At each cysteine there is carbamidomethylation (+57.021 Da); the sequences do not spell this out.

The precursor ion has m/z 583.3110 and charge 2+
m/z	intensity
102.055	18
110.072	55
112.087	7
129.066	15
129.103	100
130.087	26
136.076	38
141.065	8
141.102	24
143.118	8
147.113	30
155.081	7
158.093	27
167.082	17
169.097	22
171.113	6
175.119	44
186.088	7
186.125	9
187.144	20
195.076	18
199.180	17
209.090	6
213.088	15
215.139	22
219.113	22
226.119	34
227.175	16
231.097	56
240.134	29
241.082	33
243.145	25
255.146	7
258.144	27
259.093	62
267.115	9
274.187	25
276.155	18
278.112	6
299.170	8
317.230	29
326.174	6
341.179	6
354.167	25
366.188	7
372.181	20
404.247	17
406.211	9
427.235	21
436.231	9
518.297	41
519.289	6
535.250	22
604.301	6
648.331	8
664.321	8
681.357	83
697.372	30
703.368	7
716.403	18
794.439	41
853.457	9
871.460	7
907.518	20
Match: EELLYNKEK
Certainty: 0.99
Modified residues: none
Molecular formula: C52H84N12O18
Monoisotopic mass: 1164.6027 Da
Precursor error: +4.1 ppm
Matched intensity: 56%
Bonds covered: 7 of 8
Protein match: NADH-ubiquinone oxidoreductase 23 kDa subunit, mitochondrial (nuo21.3c, Q12644)
Location: 188-196
Peak labels:
mz,ion
102.055,a1
129.103,y1-H2O
130.087,y1-NH3
136.076,Imm-Y
147.113,y1
199.180,LL-CO internal
227.175,LL internal
231.097,a2
241.082,b2-H2O
243.145,NK internal
258.144,y2-H2O
259.093,b2
276.155,y2
278.112,YN internal
341.179,y5²⁺
354.167,b3-H2O
372.181,b3
404.247,y3
406.211,YNK internal
518.297,y4
519.289,LYNK internal
535.250,YNKE internal
648.331,b5
664.321,y5-NH3
681.357,y5
794.439,y6
907.518,y7

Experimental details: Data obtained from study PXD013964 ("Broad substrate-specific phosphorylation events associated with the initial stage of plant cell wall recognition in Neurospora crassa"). The material is from Neurospora crassa. Experimental condition: strain: FGSC 2489; genotype: wild type; medium: Vogel's salts, pre-grown on 2% sucrose; treatment: D-galacturonic acid + L-rhamnose; dose: 1 mM each; time: 2 minute. Proteins were subjected to digestion with trypsin. Mass spectrometer used: Q Exactive.